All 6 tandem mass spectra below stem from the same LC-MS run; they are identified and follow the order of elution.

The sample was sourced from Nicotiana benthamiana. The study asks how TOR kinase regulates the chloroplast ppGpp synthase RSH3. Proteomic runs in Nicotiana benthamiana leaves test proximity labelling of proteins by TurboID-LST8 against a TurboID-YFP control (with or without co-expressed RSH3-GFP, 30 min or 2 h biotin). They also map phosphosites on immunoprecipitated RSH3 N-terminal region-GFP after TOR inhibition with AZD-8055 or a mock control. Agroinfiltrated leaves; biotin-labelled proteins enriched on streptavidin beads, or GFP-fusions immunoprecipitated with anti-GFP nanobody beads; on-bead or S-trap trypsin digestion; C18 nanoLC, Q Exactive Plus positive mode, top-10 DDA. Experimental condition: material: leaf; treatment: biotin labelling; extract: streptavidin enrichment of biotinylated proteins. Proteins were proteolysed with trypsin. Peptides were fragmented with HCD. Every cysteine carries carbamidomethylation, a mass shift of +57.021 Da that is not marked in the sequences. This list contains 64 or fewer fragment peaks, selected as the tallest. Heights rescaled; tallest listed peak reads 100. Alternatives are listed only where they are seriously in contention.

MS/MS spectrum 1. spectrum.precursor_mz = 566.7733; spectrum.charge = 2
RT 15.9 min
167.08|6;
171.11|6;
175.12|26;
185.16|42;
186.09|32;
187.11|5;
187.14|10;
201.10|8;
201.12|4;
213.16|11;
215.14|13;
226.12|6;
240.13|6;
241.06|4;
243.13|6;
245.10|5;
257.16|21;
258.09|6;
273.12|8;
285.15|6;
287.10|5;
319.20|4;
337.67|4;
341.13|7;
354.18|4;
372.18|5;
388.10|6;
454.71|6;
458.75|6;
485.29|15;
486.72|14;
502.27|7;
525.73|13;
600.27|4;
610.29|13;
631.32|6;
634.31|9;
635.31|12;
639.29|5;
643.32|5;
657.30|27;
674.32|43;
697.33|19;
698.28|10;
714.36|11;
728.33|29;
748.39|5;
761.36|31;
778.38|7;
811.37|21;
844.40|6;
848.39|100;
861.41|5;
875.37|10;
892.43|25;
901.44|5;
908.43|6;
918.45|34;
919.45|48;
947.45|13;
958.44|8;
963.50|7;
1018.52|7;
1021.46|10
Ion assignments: 175.12: y1, 186.09: b3, 257.16: a4, 285.15: b4, 337.67: y5(2+), 354.18: b5-H2O, 657.30: y5-NH3, 674.32: y5, 761.36: y6, 811.37: b9-H2O, 848.39: y7, 947.45: y8
Peptide matches: {"GGAVSSPSWER": "secure, 99%"}
Calculated mass: 1131.5309 Da
Matched intensity: 38%
Backbone bonds with an ion: 5 of 10

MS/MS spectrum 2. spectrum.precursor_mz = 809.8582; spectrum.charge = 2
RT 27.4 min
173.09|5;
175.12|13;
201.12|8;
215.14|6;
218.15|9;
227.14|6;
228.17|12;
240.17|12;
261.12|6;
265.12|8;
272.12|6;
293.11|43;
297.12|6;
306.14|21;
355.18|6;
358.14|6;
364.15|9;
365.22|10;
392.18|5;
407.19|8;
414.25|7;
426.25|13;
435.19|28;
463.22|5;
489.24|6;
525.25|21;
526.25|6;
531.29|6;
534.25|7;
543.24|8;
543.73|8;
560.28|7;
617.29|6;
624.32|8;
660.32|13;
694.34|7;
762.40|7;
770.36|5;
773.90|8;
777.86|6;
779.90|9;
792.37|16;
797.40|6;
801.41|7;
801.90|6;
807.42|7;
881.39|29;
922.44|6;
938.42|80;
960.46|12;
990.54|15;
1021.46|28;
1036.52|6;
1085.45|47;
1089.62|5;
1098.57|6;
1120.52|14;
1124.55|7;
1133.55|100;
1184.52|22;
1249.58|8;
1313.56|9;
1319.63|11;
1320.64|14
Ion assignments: 201.12: y2-NH3, 218.15: y2, 306.14: b3, 364.15: int. AYE, 365.22: y3, 392.18: int. YEV, 435.19: b4, 463.22: int. AYEV, 525.25: y4, 534.25: b5, 543.24: y9(2+), 617.29: b6-CH4SO, 624.32: y5, 777.86: precursor-CH4SO(2+), 881.39: y7, 938.42: y8, 1085.45: y9, 1120.52: y10-CH4SO, 1184.52: y10, 1313.56: y11
Peptide matches: {"AAYEVM[Oxidation]GPCVCFAK": "secure, 99%"}
Calculated mass: 1617.6990 Da
Matched intensity: 41%
Backbone bonds with an ion: 9 of 13

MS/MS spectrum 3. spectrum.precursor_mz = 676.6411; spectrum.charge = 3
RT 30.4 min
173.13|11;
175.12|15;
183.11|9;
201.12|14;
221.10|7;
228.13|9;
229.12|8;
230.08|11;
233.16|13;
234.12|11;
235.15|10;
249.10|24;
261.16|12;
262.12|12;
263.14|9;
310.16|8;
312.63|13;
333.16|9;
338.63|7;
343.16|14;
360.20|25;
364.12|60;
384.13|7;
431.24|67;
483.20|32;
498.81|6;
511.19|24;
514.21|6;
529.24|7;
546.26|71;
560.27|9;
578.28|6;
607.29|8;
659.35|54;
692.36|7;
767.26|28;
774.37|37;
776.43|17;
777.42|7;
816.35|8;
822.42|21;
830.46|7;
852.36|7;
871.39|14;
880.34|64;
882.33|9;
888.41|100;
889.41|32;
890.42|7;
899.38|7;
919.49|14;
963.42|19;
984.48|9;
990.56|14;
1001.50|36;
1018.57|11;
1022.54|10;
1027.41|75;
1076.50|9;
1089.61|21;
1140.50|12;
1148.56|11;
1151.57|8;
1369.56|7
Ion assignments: 175.12: y1, 201.12: int. DL-CO, 228.13: int. IN, 229.12: int. DL, 230.08: int. ND, 233.16: int. LF-CO, 261.16: int. LF, 343.16: int. IND, 360.20: y4, 384.13: b6(2+), 431.24: y5, 514.21: b8(2+), 529.24: y6-NH3, 546.26: y6, 659.35: y7, 767.26: b6, 774.37: y8, 816.35: b7-CH4SO, 852.36: a7, 871.39: y9-NH3, 880.34: b7, 888.41: y9, 963.42: b8-CH4SO, 984.48: y10-NH3, 1001.50: y10, 1027.41: b8, 1076.50: b9-CH4SO, 1140.50: b9, 1148.56: y11, 1369.56: b11
Peptide matches: {"KGNM[Oxidation]CCLFINDLDAGAGR": "secure, 99%"}
Calculated mass: 2026.9023 Da
Matched intensity: 62%
Backbone bonds with an ion: 10 of 17

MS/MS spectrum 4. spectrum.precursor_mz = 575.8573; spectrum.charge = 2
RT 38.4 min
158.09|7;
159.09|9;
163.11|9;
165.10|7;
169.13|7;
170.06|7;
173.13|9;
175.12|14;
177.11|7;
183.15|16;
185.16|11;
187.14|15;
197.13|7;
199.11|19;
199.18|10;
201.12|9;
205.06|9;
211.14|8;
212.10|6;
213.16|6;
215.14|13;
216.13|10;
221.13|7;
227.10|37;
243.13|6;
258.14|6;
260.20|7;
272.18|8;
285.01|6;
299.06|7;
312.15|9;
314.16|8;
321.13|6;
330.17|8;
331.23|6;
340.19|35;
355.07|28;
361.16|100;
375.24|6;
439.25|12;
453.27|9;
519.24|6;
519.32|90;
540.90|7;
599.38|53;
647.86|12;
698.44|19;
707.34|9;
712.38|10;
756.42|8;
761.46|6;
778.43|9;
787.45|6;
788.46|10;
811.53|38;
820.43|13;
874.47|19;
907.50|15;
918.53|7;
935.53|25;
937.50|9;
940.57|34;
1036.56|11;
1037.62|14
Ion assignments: 183.15: a2, 211.14: b2, 260.20: y2, 340.19: b3, 439.25: int. PELV, 453.27: b4, 519.32: y9(2+), 599.38: y5, 698.44: y6, 778.43: b7, 811.53: y7, 940.57: y8, 1037.62: y9
Peptide matches: {"IPELVPELLK": "secure, 99%"}
Calculated mass: 1149.7009 Da
Matched intensity: 36%
Backbone bonds with an ion: 7 of 9

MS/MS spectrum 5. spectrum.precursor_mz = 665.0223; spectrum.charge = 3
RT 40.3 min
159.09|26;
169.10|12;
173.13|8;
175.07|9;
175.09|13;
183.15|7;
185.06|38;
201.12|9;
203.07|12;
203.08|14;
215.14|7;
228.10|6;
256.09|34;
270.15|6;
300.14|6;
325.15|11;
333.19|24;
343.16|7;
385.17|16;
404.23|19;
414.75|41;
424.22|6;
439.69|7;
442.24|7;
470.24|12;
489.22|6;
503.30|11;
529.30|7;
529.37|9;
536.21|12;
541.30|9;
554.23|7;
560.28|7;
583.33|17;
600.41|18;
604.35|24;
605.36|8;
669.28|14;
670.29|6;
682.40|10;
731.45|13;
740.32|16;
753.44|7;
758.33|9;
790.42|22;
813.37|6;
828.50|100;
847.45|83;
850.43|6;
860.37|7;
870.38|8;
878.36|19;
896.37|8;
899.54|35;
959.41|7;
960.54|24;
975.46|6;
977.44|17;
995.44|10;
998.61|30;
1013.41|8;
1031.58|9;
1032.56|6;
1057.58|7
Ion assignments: 175.09: a2, 203.08: b2, 300.14: int. APM, 343.16: int. PSGT, 414.75: y8(2+), 470.24: int. PMAGL, 529.37: y5, 536.21: b5-H2O, 541.30: int. PSGTVV, 554.23: b5, 583.33: int. PMAGLL, 600.41: y6, 731.45: y7, 828.50: y8, 878.36: b9-H2O, 896.37: b9, 899.54: y9, 977.44: b10-H2O, 995.44: b10, 998.61: y10
Peptide matches: {"MATSYPSGTVVAPMAGLLVK": "probable, 90%"}
Calculated mass: 1992.0424 Da
Matched intensity: 40%
Backbone bonds with an ion: 9 of 19

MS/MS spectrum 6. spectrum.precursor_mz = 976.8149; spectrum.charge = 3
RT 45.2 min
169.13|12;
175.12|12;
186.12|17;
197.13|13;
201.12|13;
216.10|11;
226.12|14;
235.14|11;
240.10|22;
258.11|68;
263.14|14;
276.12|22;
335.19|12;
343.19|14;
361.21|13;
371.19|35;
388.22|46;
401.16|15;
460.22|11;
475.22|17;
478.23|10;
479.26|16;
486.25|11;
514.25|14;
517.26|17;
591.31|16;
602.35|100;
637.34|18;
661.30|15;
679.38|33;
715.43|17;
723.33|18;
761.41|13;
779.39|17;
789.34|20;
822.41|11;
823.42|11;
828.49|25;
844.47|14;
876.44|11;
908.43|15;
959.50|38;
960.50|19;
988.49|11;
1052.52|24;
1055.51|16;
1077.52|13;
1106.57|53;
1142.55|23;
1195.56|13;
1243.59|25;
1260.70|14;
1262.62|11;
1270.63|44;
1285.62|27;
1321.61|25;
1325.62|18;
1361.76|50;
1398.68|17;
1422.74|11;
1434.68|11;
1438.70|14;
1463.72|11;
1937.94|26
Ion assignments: 186.12: y2-H2O, 371.19: y4-NH3, 388.22: y4, 401.16: b4, 486.25: a5, 514.25: b5, 517.26: y5, 779.39: y7, 822.41: y15(2+), 908.43: y8, 1055.51: y9, 1142.55: y10, 1243.59: y11, 1285.62: b11, 1398.68: b12
Peptide matches: {"AVDDIIEHTYQISSLTSFEYVEPSGK": "probable, 90%"}
Calculated mass: 2927.4076 Da
Matched intensity: 23%
Backbone bonds with an ion: 11 of 25